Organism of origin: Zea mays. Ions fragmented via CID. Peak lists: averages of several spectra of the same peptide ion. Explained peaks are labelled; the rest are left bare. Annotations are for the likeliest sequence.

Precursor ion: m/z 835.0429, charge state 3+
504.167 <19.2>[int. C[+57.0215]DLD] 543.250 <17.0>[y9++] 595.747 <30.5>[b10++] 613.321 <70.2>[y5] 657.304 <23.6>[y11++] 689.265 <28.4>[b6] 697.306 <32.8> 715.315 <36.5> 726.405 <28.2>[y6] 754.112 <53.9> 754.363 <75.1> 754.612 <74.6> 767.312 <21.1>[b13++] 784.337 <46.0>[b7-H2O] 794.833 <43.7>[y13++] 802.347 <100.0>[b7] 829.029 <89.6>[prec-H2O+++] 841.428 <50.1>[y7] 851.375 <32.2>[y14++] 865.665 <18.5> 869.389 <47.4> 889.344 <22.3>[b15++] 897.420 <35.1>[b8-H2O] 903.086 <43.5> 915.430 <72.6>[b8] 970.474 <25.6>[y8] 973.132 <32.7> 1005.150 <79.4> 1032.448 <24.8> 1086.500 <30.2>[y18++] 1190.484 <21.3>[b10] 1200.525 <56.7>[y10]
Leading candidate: ESDKDNIIC[+57.0215]DLDDEDISEHLK (prob. 0.99)
Modified residues: carbamidomethylation on C9
Calculated monoisotopic mass: 2502.1068 Da
Share of listed intensity explained: 62%
Cleavages seen: 11 of 20
Order not fixed by the main ion series: E1-D3, K4-N6, C9-D10, S17-K21